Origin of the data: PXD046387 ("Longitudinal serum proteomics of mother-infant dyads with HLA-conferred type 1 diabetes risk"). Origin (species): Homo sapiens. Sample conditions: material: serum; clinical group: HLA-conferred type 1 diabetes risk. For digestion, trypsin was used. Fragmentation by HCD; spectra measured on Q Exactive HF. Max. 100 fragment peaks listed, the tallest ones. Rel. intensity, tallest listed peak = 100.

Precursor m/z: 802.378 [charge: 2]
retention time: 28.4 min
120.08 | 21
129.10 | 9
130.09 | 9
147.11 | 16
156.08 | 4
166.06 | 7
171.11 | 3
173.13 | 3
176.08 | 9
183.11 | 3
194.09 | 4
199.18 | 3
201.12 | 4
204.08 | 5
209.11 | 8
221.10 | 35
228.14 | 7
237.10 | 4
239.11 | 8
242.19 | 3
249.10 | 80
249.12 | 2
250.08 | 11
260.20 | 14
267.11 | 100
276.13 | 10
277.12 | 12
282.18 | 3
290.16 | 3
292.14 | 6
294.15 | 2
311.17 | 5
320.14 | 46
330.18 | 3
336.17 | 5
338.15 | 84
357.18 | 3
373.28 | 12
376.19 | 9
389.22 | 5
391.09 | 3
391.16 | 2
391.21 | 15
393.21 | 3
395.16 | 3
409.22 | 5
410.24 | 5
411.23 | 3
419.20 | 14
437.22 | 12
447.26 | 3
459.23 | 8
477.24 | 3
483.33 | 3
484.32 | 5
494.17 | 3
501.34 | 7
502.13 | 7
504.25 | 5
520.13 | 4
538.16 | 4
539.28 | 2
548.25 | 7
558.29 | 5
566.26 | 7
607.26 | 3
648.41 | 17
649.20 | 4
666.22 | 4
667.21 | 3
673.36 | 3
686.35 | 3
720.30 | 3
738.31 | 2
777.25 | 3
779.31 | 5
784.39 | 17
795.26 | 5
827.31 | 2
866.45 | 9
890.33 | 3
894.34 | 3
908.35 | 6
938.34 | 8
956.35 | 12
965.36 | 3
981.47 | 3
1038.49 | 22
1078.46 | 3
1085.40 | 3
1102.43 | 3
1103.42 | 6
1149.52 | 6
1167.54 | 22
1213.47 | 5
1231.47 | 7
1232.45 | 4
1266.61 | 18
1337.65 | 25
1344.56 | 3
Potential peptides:
- EHAVEGDCDFQLLK, 99%
Mods: none; Formula: C69H106N18O24S; Share of listed intensity explained: 70%; Bond coverage: 11 of 13; Source protein: Alpha-2-HS-glycoprotein (AHSG, P02765); Species: Homo sapiens
Annotation: 120.08 = immonium F, 129.10 = y1-H2O, 130.09 = y1-NH3, 147.11 = y1, 171.11 = AV internal, 209.11 = HA internal, 239.11 = a2, 242.19 = y2-H2O, 249.10 = b2-H2O, 260.20 = y2, 267.11 = b2, 276.13 = FQ internal, 320.14 = b3-H2O, 338.15 = b3, 357.18 = AVEG internal, 373.28 = y3, 389.22 = FQL internal, 391.09 = GDCD internal, 391.16 = DFQ internal, 409.22 = a4, 419.20 = b4-H2O, 437.22 = b4, 483.33 = y4-H2O, 484.32 = y4-NH3, 494.17 = CDFQ internal, 501.34 = y4, 504.25 = DFQL internal, 548.25 = b5-H2O, 566.26 = b5, 648.41 = y5, 720.30 = b7-H2O, 738.31 = b7, 866.45 = y7, 938.34 = b9-H2O, 956.35 = b9, 981.47 = y8, 1038.49 = y9, 1085.40 = b10-H2O, 1103.42 = b10, 1149.52 = y10-H2O, 1167.54 = y10, 1213.47 = b11-H2O, 1231.47 = b11, 1266.61 = y11, 1337.65 = y12, 1344.56 = b12